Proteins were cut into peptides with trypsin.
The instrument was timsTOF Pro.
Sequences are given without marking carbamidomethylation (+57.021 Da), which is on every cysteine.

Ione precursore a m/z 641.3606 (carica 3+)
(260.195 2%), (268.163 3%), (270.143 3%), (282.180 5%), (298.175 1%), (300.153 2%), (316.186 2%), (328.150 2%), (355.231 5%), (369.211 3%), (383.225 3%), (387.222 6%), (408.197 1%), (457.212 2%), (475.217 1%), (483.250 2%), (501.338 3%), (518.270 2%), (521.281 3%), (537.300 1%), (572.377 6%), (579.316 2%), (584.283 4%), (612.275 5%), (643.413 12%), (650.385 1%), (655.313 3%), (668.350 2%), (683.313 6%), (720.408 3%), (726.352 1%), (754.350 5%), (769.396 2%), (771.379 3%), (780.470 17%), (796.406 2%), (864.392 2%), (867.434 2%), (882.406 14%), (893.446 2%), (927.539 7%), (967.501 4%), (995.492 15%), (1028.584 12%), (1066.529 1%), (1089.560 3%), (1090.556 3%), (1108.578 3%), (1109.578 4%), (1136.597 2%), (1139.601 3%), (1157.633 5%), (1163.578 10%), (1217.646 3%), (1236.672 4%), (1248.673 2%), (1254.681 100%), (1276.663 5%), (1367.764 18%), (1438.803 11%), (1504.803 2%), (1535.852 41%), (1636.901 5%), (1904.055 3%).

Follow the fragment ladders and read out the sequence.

The precursor appears at m/z 641.3606 with charge 3+; its neutral mass is 1921.060 Da.

y series, reading in from the C-terminus, initial value water plus a proton (19.018):
y2 260.195: +241.177 = a gap that fits K + L/I (order open)
y4 501.338: +241.143 = a gap that fits L/I + Q (order open)
y5 572.377: +71.039 = A
y6 643.413: +71.036 = A
y7 780.470: +137.057 = H
y8 927.539: +147.069 = F
y9 1028.584: +101.045 = T
y10 1157.633: +129.049 = E
y11 1254.681: +97.048 = P
y12 1367.764: +113.083 = L/I
y13 1438.803: +71.039 = A
y14 1535.852: +97.049 = P
y15 1636.901: +101.049 = T
From the final y ion to the full peptide (MH+): 285.17 = a gap that fits V + W (order open)

What the steps support is [285.17]TPALPETFHAA[241.143][241.177]; they leave the rest open. L = Leu or Ile.

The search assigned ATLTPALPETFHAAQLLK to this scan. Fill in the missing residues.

ATL weighs 285.169, for the gap of 285.17.
QL weighs 241.143, for the gap of 241.143.
LK weighs 241.179, for the gap of 241.177.
Its calculated mass is 1921.067 Da, and the precursor gives 1921.060.

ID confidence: secure
Labelled peaks: y11 1254.681, y14 1535.852, y12 1367.764, y7 780.470, y9 1028.584, y6 643.413, y13 1438.803, y8 927.539, internal PETFHA 683.313, y5 572.377, b4 387.222, internal PETFH 612.275, y15 1636.901, y10 1157.633, internal PAL 282.180, internal QLL 355.231, y11-18 1236.672, y4 501.338, b3-18 268.163, internal LTPA 383.225, internal TPA 270.143, b4-18 369.211, y10(2+) 579.316, internal PET 328.150, internal TLT 316.186, y2 260.195, internal HAAQ 408.197, internal TLT-18 298.175, b7-18 650.385, internal PETF 475.217, b6-18 537.300